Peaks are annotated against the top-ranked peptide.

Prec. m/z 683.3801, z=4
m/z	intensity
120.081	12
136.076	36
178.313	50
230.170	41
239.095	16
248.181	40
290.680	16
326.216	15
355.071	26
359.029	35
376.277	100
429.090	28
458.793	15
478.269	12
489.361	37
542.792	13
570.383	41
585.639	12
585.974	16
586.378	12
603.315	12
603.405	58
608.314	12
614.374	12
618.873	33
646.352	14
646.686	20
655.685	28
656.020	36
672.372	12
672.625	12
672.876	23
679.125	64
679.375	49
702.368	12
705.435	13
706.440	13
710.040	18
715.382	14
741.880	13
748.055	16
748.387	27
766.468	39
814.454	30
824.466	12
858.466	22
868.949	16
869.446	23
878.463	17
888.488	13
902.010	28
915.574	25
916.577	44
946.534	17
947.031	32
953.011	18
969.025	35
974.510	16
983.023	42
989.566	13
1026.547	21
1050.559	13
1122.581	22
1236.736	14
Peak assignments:
ion	m/z
y1	376.277
y2	489.361
y3	603.405
y4	766.468
y13++	888.488
y14++	953.011
y15++	1026.547
b3++	290.680
b6++	478.269
b7++	542.792
b8++	608.314
b13+++	585.639
b15++	983.023
b15+++	655.685
b16+++	710.040
b17+++	748.055
y3-NH3	586.378
b10-NH3++	741.880
b13-H2O++	868.949
b13-NH3++	869.446
b15-NH3++	974.510
parent-NH3++++	679.125
Imm-F	120.081
Imm-Y	136.076
intact tag	230.170
b13+++ iso1	585.974
b15+++ iso1	656.020
parent-NH3++++ iso1	679.375
b17+++ iso1	748.387
Proposed sequence: (tmt)-RGHVFEEMQRPGTPLYNIK(tmt)
Confidence: 99%
Modified residues: a TMT 6/10/11-plex tag on the N-terminus and a TMT 6/10/11-plex tag on K19
Molecular formula: C117[13C]8H198N32[15N]2O32S
Theoretical neutral mass: 2729.4841 Da
Backbone bonds with an ion: 11 of 18
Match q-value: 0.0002
Residues whose order the peaks leave open: R1-H3, Q9-T13, P14-L15

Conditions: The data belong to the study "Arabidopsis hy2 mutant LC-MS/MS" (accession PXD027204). The biological material was derived from Arabidopsis thaliana. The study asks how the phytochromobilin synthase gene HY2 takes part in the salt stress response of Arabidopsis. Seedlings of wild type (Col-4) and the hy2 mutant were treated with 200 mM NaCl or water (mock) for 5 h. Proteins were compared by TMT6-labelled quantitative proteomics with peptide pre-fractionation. Experimental condition: strain: Col-4; material: seedlings; genotype: wild type; medium: half-strength Murashige and Skoog, 1% sucrose, agar; fraction: 5. Peptides were generated by digestion with trypsin. These are HCD spectra acquired on Orbitrap Fusion Lumos.